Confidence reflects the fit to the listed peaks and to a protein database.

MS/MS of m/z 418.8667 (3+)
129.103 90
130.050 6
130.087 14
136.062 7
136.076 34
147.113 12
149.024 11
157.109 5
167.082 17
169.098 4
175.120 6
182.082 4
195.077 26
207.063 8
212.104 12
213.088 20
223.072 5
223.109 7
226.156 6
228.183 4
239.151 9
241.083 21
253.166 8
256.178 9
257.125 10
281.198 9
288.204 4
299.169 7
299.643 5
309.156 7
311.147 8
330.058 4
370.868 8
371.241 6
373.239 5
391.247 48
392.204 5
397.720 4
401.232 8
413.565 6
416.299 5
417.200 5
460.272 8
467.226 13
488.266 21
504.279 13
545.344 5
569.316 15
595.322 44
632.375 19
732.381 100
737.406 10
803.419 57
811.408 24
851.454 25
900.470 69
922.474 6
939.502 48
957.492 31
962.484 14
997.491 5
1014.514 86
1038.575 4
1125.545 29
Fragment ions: 732.381 is y5; 1014.514 is y9; 900.470 is y7; 803.419 is y6; 595.322 is y4; 136.076 is imm. Y; 957.492 is y8; 1125.545 is y10-H2O; 241.083 is b2; 213.088 is a2; 467.226 is y3; 212.104 is internal GGP; 997.491 is y9-NH3; 223.072 is b2-H2O; 169.098 is internal PA; 182.082 is y1
Plausible peptides:
1) (pyro)-QEGGPAHKREY [almost certain]
Theoretical neutral mass: 1253.5789 Da
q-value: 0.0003
Protein's organism: Homo sapiens
Likely interfering peptide: RMISHSELRK, 3+, precursor 419.57. Ions: 147.113 is y1; 401.232 is b3; 416.299 is y3; 488.266 is b4; 545.344 is y4; 632.375 is y5

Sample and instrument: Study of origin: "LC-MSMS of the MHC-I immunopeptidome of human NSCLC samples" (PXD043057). Source species: Homo sapiens. Sample conditions: material: lung tumor tissue; clinical group: non-small cell lung carcinoma; extract: MHC class I immunoprecipitation (W6/32), eluted peptides. Digestion: none; peptides measured without protease treatment. Note that the instrument was orbitrap.